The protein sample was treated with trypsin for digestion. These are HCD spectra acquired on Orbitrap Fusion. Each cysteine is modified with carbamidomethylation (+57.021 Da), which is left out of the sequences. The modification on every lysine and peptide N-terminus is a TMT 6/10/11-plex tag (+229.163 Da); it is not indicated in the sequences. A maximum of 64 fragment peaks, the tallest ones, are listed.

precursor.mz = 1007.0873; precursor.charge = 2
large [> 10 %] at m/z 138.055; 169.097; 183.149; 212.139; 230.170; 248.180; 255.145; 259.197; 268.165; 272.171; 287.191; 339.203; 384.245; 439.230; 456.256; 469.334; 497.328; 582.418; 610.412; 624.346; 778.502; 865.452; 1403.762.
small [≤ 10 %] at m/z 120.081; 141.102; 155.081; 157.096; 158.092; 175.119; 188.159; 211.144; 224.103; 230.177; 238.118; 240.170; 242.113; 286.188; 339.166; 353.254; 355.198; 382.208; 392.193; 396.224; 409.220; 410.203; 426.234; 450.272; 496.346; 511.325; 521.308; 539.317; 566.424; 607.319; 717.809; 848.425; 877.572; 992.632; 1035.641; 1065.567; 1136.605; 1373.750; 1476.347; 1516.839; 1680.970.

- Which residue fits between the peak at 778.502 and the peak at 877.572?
  The observed gap, 99.070, agrees with the residue mass of valine (V), 99.068.

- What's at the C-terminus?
  It is arginine (R).

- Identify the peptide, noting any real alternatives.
  GPIIPAVASLPGSPAPSPR
Probability: 99%

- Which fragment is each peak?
  PA-CO internal = 141.10, PG internal = 155.08, y1-NH3 = 158.09, PA internal = 169.10, y1 = 175.12, PI-CO internal = 183.15, PI internal = 211.14, PGS-H2O internal = 224.10, intact tag = 230.17, PGS internal = 242.11, y2-NH3 = 255.15, a1 = 259.20, PAV internal = 268.17, y2 = 272.17, b1 = 287.19, PGSP internal = 339.17, PAVA internal = 339.20, SLPG internal = 355.20, b2 = 384.25, PGSPA internal = 410.20, PAVAS internal = 426.23, y4-NH3 = 439.23, y4 = 456.26, a3 = 469.33, b3 = 497.33, PAVASL internal = 539.32, a4 = 582.42, y6-NH3 = 607.32, b4 = 610.41, y6 = 624.35, b6 = 778.50, y9-NH3 = 848.43, y9 = 865.45, b7 = 877.57, b9 = 1035.64, y11 = 1065.57, y12 = 1136.61, y15 = 1403.76, y16 = 1516.84

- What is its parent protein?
  Formin 2 (Fmn2, A0A8I6AUE2), residues 372 to 390; the same sequence is also encoded elsewhere (other genes: 1).

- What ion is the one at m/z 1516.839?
  Identity of m/z 1516.839: y16 - the last 16 residues (IPAVASLPGSPAPSPR), charge 1+.

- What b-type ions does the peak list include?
  b1, b2, b3, b4, b6, b7 and b9.